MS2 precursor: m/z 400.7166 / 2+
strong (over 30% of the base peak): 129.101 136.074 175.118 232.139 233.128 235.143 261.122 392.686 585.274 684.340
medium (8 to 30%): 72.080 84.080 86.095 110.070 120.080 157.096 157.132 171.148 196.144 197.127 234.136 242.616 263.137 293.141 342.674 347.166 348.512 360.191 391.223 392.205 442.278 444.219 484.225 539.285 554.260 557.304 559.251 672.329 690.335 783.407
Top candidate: KDLPDGR
Est. probability: 0.99
Elemental formula: C33H57N11O12
Precursor mass error: -0.2 ppm
Stretches of unproven order: none
Fragment ions:
- 84.08: imm(K-NH3)
- 86.10: imm(L/I)
- 175.12: y1+
- 232.14: y2+
- 347.17: y3+
- 392.21: parent-NH3++
- 444.22: y4+
- 557.30: y5+
- 672.33: y6+

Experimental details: Sample conditions: organism: Saccharomyces cerevisiae. Digested with trypsin. The peptide ions were fragmented by HCD.